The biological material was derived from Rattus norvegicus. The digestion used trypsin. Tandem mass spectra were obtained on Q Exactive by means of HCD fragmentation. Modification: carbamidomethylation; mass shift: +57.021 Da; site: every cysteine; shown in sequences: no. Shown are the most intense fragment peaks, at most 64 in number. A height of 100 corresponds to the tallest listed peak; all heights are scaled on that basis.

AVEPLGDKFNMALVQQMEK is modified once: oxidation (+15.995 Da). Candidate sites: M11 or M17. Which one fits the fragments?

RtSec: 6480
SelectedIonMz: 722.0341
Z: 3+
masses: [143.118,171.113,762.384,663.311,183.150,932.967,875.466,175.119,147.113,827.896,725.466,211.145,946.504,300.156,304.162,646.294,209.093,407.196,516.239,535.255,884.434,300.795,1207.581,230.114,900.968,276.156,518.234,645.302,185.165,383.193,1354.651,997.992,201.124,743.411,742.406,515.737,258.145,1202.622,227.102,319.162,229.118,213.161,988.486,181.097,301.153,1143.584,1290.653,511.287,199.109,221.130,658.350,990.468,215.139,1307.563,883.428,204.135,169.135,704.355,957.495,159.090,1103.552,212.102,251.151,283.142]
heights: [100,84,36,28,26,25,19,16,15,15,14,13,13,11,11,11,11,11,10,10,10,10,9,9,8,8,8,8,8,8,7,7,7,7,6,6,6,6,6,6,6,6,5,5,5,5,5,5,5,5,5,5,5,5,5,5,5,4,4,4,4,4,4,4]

The site is M11, that is, AVEPLGDKFNM(ox)ALVQQMEK. Modification at M11 explains y5 at 663.311, y6 at 762.384 and y7 at 875.466; modification at M17 does not.

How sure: confident
Fragment ions:
143.118 a2
147.113 y1
171.113 b2
183.150 internal PL-CO
185.165 internal LV-CO
199.109 internal EP-CO
201.124 internal VE-CO
209.093 internal EP-H2O
211.145 internal PL
213.161 internal LV
227.102 internal EP
229.118 internal VE
258.145 y2-H2O
276.156 y2
300.156 b3
301.153 internal GDK
383.193 internal PLGD
407.196 y3
511.287 internal PLGDK
535.255 y4
663.311 y5
762.384 y6
827.896 y14 2+
875.466 y7
884.434 y15 2+
900.968 y16-CH4SO 2+
932.967 y16 2+
946.504 y8
988.486 y17-H2O 2+
1143.584 y10-CH4SO
1207.581 y10
1290.653 y11-CH4SO
1354.651 y11